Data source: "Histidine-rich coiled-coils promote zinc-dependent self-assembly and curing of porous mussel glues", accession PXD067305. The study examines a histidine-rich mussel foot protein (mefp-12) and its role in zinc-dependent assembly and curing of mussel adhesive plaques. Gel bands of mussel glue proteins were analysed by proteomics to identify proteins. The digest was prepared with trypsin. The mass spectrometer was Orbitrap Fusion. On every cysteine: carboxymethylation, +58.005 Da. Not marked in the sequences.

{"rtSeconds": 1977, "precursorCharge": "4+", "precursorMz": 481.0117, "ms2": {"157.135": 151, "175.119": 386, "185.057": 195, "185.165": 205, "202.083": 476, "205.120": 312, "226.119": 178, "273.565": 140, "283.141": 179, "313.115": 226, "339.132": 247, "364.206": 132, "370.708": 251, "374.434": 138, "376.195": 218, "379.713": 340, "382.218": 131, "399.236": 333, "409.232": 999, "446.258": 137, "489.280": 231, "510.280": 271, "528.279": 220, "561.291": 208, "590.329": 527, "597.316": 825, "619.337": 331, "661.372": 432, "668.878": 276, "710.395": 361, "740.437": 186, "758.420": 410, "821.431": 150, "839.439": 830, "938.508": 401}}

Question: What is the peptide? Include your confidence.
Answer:
- SNQAALVGNKVEISTPHR - 99%

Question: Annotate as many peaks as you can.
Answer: 175.12 is y1 +R; 409.23 is y3 +PH; 205.12 is y3++; 510.28 is y4 +T; 597.32 is y5 +S; 710.40 is y6 +I; 839.44 is y7 +E; 938.51 is y8 +V; 619.34 is y11++ +GNK; 668.88 is y12++ +V; 202.08 is b2 +SN; 821.43 is y7-H2O; 185.06 is b2-NH3; 313.12 is b3-NH3; 399.24 is int(VGNK)

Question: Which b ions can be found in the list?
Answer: b2.

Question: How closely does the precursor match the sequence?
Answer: Referenced to the computed m/z of 481.0117, the error is 0.0 ppm.